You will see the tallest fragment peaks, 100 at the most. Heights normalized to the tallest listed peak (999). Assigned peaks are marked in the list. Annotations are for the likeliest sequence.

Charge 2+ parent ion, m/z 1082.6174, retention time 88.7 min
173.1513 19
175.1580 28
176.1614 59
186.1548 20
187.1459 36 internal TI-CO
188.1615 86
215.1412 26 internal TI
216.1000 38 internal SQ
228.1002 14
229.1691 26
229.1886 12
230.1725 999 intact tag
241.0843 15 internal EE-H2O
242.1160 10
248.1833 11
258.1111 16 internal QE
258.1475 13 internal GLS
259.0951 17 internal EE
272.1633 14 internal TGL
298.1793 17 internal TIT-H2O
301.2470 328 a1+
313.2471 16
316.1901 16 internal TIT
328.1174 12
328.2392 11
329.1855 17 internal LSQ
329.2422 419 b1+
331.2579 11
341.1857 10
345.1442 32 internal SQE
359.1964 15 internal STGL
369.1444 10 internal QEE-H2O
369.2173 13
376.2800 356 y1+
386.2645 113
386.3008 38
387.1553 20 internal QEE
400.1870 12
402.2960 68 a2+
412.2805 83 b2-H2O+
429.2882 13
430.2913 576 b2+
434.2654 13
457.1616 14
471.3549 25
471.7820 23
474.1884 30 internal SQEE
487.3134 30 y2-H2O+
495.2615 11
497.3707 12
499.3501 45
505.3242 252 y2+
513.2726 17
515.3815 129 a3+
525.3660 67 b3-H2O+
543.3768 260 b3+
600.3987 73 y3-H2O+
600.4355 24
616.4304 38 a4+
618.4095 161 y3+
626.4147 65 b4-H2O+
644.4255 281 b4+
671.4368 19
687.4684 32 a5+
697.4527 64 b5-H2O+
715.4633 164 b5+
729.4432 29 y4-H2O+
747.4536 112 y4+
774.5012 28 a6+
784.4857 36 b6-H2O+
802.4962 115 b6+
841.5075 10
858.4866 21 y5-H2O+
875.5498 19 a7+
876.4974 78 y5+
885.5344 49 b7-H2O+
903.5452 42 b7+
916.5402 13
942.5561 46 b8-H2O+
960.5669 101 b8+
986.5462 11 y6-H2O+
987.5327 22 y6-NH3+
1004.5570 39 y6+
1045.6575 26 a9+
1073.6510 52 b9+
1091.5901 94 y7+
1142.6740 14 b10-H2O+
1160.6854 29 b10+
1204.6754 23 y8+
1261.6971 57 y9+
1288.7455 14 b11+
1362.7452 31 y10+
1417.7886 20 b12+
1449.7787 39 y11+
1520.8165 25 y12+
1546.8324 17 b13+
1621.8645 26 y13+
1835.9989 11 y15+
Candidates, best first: {"(+229.16)-VTITASTGLSQEEIEK(+229.16)": "99%"}
PTMs: a TMT 6/10/11-plex tag on the N-terminus and a TMT 6/10/11-plex tag on K16; Molecular formula: C88[13C]8H164N20[15N]2O33; Precursor mass error: +7.5 ppm; Explained intensity: 89%; Backbone bonds with an ion: 15 of 15; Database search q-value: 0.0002; Taxon: Desulfitobacterium hafniense

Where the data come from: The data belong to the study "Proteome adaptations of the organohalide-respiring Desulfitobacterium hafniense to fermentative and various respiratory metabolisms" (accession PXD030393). Species: Desulfitobacterium hafniense DCB-2. Peptides were produced with trypsin as the protease. Mass spectrometer Orbitrap Fusion Lumos, fragmentation HCD.